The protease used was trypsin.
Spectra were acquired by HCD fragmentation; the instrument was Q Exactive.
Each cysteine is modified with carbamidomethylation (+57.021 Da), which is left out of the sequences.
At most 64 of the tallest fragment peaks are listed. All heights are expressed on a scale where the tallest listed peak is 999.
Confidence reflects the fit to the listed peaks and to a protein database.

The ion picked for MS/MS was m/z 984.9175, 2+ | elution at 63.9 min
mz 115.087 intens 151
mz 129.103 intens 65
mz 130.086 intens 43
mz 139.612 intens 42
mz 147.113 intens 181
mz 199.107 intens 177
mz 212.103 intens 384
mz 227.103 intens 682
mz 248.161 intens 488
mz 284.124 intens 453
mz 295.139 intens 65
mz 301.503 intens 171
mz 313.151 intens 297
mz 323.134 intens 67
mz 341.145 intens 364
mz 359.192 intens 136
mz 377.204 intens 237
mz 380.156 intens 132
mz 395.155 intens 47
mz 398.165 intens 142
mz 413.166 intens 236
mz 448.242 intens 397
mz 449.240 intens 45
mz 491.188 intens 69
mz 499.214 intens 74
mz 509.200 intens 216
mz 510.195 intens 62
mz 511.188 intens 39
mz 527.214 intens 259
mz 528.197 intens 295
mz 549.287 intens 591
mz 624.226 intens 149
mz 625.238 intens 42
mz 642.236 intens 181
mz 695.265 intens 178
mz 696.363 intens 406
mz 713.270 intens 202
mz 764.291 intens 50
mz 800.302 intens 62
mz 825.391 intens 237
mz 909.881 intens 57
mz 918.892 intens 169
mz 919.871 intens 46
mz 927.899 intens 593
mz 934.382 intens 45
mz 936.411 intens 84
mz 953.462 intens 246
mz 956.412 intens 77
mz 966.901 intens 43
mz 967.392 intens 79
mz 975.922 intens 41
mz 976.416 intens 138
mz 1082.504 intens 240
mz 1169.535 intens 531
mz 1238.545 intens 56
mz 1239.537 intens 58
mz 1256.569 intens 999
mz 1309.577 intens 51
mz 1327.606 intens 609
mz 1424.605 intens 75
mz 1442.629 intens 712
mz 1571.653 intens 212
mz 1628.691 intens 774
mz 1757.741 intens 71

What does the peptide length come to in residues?
Residues: 19.

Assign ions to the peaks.
y11 1256.569 | y15 1628.691 | y13 1442.629 | int PE 227.103 | y12 1327.606 | y17^2 927.899 | y5 549.287 | y10 1169.535 | y2 248.161 | int GPE 284.124 | y6 696.363 | y4 448.242 | b3 212.103 | b4 341.145 | a4 313.151 | int PEGED 528.197 | b6 527.214 | y8 953.462 | y9 1082.504 | y3 377.204 | y7 825.391 | int PEGE 413.166 | b6-H2O 509.200 | y14 1571.653 | b8 713.270 | b7 642.236 | y1 147.113 | b8-H2O 695.265 | int PE-CO 199.107 | y17-H2O^2 918.892 | b7-H2O 624.226 | b5 398.165 | parent-NH3^2 976.416 | y3-H2O 359.192 | b5-H2O 380.156 | y18^2 956.412 | y13-H2O 1424.605 | a6 499.214 | y16 1757.741 | b4-H2O 323.134 | y1-H2O 129.103 | b9 800.302 | y11-NH3 1239.537 | y11-H2O 1238.545 | y12-H2O 1309.577 | y1-NH3 130.086 | parent-H2O^2 975.922

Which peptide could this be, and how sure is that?
GGPEGEDASSEQEFTAETK (99%)

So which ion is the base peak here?
The ion observed at m/z 1256.569 is y11. It represents the last 11 residues (SSEQEFTAETK), charge 1+.

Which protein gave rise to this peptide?
RNA binding motif protein 6 (RBM6, A0A1D5PAD2, Gallus gallus), residues 595 to 613.

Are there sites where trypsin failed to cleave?
No.

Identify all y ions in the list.
y1, y2, y3, y4, y5, y6, y7, y8, y9, y10, y11, y12, y13, y14, y15, y16, y17 and y18.